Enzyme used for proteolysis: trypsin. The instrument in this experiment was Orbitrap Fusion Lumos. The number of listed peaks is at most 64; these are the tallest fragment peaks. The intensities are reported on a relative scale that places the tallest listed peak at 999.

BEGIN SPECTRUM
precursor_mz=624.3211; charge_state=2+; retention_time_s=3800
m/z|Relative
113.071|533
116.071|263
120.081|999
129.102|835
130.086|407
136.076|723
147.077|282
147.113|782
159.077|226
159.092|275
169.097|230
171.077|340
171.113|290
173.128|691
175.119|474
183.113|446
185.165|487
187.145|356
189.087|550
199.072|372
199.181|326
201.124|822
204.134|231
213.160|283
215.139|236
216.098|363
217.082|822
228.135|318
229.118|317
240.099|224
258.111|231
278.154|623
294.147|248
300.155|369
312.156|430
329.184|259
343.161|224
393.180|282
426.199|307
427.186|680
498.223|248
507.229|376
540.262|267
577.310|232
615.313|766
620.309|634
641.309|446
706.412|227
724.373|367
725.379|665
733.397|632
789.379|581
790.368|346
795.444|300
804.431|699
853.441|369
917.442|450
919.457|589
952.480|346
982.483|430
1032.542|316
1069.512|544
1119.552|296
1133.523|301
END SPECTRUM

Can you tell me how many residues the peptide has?
11 residues long.

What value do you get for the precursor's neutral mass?
(m/z − 1.00728) × 2 = 1246.628 Da.

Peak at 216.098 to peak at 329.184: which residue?
The gap comes to 113.086. The residue that fits is leucine or isoleucine (L/I), residue mass 113.084.

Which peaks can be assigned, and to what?
y1-H2O = 129.102 | y1-NH3 = 130.086 | y1 = 147.113 | b2-NH3 = 199.072 | b2 = 216.098 | y2 = 278.154 | int. LDA = 300.155 | b3-NH3 = 312.156 | b3 = 329.184 | int. LND = 343.161 | y3 = 393.180 | b4-H2O = 426.199 | b4-NH3 = 427.186 | b5-NH3 = 498.223 | y4 = 507.229 | precursor-H2O 2+ = 615.313 | y5 = 620.309 | y6 = 733.397 | y7 = 804.431 | y8 = 919.457 | b9-H2O = 952.480 | y9 = 1032.542

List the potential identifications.
1. QSLDALLNDMK (prob. 99%)

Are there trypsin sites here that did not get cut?
Zero missed sites.

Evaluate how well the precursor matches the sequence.
We calculate m/z 624.3186, so the error is +3.9 ppm.

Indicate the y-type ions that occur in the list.
y1, y2, y3, y4, y5, y6, y7, y8 and y9.